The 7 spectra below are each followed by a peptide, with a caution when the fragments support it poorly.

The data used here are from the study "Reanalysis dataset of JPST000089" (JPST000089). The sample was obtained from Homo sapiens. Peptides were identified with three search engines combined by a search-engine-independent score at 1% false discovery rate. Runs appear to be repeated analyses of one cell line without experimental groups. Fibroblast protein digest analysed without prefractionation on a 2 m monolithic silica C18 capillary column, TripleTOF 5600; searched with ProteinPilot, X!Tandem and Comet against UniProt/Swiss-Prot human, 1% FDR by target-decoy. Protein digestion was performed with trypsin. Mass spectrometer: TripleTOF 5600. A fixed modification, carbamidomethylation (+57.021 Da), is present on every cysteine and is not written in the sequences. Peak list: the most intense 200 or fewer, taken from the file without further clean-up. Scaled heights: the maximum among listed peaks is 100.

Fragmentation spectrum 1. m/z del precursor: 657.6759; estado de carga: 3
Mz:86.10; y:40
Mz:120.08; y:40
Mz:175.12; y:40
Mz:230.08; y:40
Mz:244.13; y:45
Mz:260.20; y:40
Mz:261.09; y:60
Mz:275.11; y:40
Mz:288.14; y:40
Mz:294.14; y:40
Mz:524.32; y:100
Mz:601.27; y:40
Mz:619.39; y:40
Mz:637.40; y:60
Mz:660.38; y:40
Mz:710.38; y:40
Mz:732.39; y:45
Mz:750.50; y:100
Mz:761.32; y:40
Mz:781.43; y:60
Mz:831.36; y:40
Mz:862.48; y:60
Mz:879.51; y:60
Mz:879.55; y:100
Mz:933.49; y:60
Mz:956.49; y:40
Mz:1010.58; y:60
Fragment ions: [(260.20, "y2 +LK"), (524.32, "y4 +YT"), (637.40, "y5 +L"), (750.50, "y6 +I"), (879.55, "y7 +E"), (1010.58, "y8 +M"), (230.08, "b2 +DN"), (761.32, "b7"), (619.39, "y5-18"), (261.09, "internal-ME"), (86.10, "Imm-L/I")]
ID: DNPAEYASLMEILYTLK
Posterior probability: 98%
Next best: none
Elemental formula: C89H139N19O29S
Monoisotopic mass: 1969.9707 Da
Bonds covered: 8 of 16
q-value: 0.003
Measured neutral mass: 1970.006 Da

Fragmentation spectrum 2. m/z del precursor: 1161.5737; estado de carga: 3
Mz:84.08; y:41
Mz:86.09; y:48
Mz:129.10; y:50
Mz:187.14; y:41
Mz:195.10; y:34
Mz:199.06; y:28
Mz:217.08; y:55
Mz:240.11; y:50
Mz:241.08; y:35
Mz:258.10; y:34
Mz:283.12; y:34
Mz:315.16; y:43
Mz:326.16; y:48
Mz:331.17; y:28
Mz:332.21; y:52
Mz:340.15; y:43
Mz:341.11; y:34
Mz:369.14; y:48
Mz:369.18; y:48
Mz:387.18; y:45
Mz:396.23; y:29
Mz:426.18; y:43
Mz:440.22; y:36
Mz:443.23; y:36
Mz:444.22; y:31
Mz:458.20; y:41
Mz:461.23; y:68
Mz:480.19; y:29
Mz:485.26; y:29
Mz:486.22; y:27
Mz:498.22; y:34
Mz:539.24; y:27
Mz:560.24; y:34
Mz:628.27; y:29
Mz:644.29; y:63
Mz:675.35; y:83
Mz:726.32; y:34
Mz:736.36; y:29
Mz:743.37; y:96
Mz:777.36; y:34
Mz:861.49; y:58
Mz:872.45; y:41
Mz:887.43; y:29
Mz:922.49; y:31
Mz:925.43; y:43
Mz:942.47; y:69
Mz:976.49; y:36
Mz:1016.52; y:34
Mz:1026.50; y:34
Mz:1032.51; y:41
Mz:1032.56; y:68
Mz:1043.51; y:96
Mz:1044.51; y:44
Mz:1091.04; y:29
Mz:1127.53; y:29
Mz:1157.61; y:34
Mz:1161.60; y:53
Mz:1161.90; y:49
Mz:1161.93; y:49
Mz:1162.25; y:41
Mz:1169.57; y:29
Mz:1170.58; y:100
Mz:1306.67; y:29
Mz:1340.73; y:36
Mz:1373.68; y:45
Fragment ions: -
ID: unassigned
Measured neutral mass: 3481.699 Da

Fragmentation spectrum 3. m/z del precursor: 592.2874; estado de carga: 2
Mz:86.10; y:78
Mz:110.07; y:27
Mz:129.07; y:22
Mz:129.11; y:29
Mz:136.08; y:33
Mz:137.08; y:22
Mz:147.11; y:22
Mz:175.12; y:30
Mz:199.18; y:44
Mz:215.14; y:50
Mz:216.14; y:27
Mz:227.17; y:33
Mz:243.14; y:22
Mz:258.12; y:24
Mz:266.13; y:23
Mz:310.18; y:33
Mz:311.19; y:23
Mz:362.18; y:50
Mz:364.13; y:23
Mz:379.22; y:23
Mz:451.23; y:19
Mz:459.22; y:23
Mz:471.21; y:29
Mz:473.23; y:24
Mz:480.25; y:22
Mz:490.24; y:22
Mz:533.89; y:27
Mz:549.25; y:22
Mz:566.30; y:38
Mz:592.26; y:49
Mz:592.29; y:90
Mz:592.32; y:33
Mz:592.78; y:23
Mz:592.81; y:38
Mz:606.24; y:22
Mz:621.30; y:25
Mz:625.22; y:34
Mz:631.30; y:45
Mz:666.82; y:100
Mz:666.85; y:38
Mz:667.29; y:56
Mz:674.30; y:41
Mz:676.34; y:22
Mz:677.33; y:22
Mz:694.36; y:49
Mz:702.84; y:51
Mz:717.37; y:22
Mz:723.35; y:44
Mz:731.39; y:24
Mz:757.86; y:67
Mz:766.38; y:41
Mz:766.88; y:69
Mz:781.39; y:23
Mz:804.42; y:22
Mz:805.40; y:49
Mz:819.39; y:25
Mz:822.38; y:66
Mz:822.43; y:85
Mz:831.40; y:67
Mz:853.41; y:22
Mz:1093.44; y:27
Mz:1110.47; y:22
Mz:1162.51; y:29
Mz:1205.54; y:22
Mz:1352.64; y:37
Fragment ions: [(175.12, "y1 +R"), (822.38, "y7"), (215.14, "b2 +TL"), (362.18, "b3 +M(+15.99)"), (473.23, "y4-18"), (805.40, "y7-17"), (592.29, "precursor^2"), (86.10, "Imm-L/I"), (129.11, "Imm-R")]
ID: TLM(+15.99)IM(+15.99)AQMGR
Posterior probability: 45%
Next best: TLM(+15.99)IMAQM(+15.99)GR, 30%
Measured neutral mass: 1182.560 Da

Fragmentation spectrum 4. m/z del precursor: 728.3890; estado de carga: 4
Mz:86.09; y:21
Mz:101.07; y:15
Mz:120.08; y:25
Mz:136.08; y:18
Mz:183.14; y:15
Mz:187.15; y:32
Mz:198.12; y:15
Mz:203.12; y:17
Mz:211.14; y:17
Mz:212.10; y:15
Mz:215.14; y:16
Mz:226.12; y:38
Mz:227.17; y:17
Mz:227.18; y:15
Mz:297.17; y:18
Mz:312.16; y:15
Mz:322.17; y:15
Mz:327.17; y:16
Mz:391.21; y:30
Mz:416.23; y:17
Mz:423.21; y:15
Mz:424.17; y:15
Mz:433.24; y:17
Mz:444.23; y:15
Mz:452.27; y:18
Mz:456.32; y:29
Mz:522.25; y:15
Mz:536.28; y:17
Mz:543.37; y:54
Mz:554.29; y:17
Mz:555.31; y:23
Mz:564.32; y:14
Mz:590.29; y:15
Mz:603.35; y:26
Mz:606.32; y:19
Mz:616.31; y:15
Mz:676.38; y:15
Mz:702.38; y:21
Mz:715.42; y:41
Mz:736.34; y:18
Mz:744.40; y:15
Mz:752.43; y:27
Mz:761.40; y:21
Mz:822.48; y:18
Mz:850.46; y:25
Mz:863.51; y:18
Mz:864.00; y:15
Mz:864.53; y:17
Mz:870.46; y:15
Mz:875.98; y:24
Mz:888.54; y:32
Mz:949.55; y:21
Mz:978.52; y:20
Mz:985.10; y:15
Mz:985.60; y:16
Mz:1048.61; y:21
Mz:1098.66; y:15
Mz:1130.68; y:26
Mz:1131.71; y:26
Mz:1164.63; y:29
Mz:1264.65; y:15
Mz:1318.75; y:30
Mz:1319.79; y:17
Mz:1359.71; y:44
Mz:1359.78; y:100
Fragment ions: -
ID: unassigned
Measured neutral mass: 2909.527 Da

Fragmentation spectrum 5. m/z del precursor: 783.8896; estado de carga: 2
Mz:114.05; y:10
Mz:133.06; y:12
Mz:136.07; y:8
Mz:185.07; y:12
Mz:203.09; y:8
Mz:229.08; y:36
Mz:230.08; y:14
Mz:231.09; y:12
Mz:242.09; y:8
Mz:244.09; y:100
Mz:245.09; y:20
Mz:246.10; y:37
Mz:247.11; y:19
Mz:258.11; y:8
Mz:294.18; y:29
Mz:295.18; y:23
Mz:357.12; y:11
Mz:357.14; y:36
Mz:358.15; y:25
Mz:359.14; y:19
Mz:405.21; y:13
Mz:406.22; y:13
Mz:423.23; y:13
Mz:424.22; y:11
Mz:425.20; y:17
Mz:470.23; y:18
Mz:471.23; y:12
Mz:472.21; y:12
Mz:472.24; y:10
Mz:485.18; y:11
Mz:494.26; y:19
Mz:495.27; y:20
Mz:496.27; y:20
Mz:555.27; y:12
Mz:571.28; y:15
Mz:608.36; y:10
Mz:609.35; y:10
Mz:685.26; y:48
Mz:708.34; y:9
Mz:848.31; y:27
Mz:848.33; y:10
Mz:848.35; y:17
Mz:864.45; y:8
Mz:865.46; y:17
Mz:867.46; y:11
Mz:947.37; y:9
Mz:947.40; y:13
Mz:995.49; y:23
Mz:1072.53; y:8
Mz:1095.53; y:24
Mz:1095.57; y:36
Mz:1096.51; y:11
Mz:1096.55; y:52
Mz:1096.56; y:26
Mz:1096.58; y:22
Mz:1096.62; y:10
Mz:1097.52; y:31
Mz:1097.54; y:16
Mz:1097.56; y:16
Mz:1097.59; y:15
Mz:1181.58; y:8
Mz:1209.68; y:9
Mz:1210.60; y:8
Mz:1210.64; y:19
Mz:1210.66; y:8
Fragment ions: -
ID: unknown
Measured neutral mass: 1565.765 Da

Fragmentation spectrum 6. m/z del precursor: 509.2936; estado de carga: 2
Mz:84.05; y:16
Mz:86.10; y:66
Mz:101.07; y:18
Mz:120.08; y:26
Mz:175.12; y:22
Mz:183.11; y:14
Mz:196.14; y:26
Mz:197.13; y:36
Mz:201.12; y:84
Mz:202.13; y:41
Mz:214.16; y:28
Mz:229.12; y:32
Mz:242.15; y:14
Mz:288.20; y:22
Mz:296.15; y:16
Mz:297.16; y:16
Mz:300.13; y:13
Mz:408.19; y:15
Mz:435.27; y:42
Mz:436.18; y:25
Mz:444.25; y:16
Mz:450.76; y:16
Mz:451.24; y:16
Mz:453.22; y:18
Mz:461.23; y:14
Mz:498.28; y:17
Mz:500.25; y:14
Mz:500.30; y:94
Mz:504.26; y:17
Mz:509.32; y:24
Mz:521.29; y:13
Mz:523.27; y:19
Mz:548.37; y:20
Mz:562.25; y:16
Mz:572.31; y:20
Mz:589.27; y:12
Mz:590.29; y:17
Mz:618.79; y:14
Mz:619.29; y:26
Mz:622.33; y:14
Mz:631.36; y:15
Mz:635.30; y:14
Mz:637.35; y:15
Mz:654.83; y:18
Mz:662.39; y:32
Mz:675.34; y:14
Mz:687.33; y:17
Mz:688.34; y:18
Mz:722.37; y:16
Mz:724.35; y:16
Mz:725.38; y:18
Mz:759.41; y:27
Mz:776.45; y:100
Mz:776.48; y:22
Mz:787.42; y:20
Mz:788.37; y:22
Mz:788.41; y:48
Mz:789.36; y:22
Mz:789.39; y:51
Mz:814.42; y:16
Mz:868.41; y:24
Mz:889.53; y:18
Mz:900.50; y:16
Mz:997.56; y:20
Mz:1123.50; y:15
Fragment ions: [(175.12, "y1 +R"), (288.20, "y2 +L"), (435.27, "y3 +F"), (548.37, "y4 +I"), (662.39, "y5 +N"), (776.45, "y6 +N"), (889.53, "y7 +I"), (242.15, "b2 +QI"), (759.41, "y6-17"), (453.22, "b4-17"), (101.07, "a1"), (214.16, "a2"), (500.30, "precursor-18^2"), (84.05, "Imm-Q-17"), (86.10, "Imm-L/I"), (120.08, "Imm-F")]
ID: QINNIFLR
Posterior probability: 95%
Next best: none
Elemental formula: C46H76N14O12
Monoisotopic mass: 1016.5767 Da
Bonds covered: 7 of 7
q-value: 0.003
Measured neutral mass: 1016.573 Da

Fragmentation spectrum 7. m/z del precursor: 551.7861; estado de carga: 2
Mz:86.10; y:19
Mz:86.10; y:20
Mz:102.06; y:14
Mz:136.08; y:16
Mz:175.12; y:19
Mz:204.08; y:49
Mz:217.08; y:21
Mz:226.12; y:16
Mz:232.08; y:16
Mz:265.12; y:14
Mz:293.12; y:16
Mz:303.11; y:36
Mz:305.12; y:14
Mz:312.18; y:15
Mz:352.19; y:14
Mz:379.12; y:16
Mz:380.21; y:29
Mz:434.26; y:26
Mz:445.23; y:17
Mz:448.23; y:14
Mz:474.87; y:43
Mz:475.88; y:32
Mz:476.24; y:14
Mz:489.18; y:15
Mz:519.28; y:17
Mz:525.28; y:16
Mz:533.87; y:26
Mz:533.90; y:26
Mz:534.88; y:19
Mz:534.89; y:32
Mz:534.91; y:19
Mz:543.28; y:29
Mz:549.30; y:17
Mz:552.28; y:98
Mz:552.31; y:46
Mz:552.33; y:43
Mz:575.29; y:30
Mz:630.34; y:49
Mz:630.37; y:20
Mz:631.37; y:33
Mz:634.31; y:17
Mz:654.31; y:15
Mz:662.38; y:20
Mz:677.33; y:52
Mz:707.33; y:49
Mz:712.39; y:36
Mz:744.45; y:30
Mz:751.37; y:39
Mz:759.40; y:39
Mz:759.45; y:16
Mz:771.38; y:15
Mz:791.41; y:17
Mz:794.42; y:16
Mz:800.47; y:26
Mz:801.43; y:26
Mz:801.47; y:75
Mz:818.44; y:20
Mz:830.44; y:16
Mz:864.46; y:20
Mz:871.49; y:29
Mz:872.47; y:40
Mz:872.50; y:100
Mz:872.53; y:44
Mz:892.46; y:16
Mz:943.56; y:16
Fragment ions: -
ID: no reliable match
Measured neutral mass: 1101.558 Da